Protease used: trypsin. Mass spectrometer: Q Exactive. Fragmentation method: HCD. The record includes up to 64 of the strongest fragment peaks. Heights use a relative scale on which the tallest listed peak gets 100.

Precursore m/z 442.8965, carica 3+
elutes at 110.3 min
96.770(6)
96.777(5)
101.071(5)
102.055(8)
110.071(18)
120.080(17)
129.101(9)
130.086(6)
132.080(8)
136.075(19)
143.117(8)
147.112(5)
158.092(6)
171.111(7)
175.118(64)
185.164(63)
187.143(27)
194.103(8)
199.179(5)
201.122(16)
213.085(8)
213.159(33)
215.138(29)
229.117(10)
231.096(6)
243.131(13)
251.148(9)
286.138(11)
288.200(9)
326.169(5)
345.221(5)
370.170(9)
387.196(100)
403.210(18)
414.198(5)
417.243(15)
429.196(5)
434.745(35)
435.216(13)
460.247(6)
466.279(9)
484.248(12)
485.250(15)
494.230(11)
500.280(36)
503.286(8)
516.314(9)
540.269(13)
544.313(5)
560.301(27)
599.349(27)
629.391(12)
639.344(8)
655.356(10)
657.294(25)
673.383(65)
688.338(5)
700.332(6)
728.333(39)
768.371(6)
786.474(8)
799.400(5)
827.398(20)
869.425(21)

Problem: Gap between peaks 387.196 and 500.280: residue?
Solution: Spacing 113.084 -> leucine or isoleucine (L/I), residue mass 113.084.

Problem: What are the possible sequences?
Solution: LHGADYAVIPDR
Match probability: 0.99

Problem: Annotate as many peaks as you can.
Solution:
m/z 110.07: imm. H
m/z 136.08: imm. Y
m/z 158.09: y1-NH3
m/z 175.12: y1
m/z 194.10: y3++
m/z 251.15: b2
m/z 326.17: int(IPD)
m/z 370.17: y3-NH3
m/z 387.20: y3
m/z 414.20: b8++
m/z 494.23: b5
m/z 500.28: y4
m/z 599.35: y5
m/z 657.29: b6
m/z 700.33: a7
m/z 728.33: b7
m/z 799.40: a8
m/z 827.40: b8